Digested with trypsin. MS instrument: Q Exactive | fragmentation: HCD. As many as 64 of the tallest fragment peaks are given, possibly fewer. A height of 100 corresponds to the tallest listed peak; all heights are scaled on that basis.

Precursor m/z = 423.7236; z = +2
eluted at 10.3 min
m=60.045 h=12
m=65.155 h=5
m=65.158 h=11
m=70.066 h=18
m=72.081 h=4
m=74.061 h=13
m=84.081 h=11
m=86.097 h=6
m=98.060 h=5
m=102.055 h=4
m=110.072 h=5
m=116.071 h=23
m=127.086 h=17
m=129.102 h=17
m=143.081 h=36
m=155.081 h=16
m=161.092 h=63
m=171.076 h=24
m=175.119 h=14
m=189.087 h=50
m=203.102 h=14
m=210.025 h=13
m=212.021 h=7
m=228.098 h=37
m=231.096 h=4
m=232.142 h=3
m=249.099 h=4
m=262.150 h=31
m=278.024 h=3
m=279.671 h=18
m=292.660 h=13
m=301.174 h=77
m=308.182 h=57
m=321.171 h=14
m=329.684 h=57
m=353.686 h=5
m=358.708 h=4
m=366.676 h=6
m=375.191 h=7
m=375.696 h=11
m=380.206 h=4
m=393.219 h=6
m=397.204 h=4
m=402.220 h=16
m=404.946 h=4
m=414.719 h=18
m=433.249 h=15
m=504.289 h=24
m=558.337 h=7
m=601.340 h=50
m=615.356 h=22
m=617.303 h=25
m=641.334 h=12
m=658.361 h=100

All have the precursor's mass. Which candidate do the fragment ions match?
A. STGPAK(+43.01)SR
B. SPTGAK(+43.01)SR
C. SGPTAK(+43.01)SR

The answer is A. How many b and y ions does each candidate match? 10 for A, 5 for B and 5 for C.

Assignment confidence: very likely
Peak labels: a1 at 60.045 | Imm-P at 70.066 | Imm-T at 74.061 | int GP-28 at 127.086 | int GP at 155.081 | a2 at 161.092 | b2-18 at 171.076 | y1 at 175.119 | b2 at 189.087 | b3-18 at 228.098 | y2 at 262.150 | y5-17^2+ at 292.660 | y5^2+ at 301.174 | y6-17^2+ at 321.171 | y6^2+ at 329.684 | y7^2+ at 380.206 | parent-18^2+ at 414.719 | y3 at 433.249 | y4 at 504.289 | y5 at 601.340 | y6-17 at 641.334 | y6 at 658.361